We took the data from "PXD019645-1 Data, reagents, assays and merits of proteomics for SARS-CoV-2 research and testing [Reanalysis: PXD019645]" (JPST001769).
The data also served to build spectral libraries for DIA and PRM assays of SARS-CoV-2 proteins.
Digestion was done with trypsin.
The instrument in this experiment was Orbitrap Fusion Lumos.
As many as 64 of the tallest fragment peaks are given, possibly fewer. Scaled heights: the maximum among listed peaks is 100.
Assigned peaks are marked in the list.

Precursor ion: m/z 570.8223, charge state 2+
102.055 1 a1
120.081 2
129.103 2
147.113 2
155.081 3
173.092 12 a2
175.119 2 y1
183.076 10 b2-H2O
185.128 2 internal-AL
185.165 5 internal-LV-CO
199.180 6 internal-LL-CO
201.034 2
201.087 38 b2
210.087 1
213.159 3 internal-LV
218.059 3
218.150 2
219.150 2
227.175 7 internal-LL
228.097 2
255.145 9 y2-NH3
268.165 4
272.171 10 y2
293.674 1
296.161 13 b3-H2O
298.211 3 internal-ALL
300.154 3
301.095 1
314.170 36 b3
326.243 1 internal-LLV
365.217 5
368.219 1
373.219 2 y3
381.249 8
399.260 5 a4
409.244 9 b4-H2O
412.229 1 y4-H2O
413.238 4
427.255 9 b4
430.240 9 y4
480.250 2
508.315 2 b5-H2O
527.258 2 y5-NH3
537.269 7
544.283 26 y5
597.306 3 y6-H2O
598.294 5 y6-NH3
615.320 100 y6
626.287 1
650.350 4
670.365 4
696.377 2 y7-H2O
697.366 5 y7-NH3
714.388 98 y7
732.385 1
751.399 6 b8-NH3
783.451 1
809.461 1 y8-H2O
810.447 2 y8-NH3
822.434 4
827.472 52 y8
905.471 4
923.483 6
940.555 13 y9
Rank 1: EALLVANGTPR (almost certain)
Precursor error: +0.2 ppm
Share of listed intensity explained: 86%
Bonds covered: 9 of 10
Measured neutral mass: 1139.630 Da